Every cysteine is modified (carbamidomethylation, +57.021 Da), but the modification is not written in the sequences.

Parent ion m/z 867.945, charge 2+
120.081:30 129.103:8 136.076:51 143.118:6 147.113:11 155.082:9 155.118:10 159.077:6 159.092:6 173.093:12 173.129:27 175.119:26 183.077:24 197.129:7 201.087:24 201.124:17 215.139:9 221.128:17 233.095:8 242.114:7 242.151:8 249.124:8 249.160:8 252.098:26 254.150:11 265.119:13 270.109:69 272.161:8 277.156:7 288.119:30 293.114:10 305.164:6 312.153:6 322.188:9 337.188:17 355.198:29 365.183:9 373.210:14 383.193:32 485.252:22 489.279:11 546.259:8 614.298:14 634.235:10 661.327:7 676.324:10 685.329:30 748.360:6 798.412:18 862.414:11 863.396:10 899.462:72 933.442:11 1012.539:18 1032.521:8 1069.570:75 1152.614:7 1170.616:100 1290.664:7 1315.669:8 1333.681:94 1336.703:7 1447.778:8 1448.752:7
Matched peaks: immonium F = 120.08 | immonium Y = 136.08 | internal AS = 159.08 | a2 = 173.09 | internal SI-CO = 173.13 | y1 = 175.12 | b2-H2O = 183.08 | internal IT-H2O = 197.13 | b2 = 201.09 | internal SI = 201.12 | internal IT = 215.14 | internal IY-CO = 249.16 | internal ASI-H2O = 254.15 | internal YT = 265.12 | b3-H2O = 270.11 | internal ASI = 272.16 | internal IY = 277.16 | b3 = 288.12 | internal EY = 293.11 | y2-NH3 = 305.16 | y2 = 322.19 | internal TGIT = 373.21 | b4-H2O = 383.19 | y3 = 485.25 | b5-H2O = 546.26 | y4 = 614.30 | y5 = 685.33 | y6 = 798.41 | y7 = 899.46 | y8 = 1012.54 | y9 = 1069.57 | y10-H2O = 1152.61 | y10 = 1170.62 | y11-H2O = 1315.67 | y11 = 1333.68
Possible sequences: {"EASIYTGITLAEYFR isolated at M+1": "90%"}
Modified residues: none; Elemental formula: C80H120N18O25; Share of listed intensity explained: 76%; Bond coverage: 13 of 14

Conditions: For digestion, trypsin was used. Fragmentation was carried out by HCD.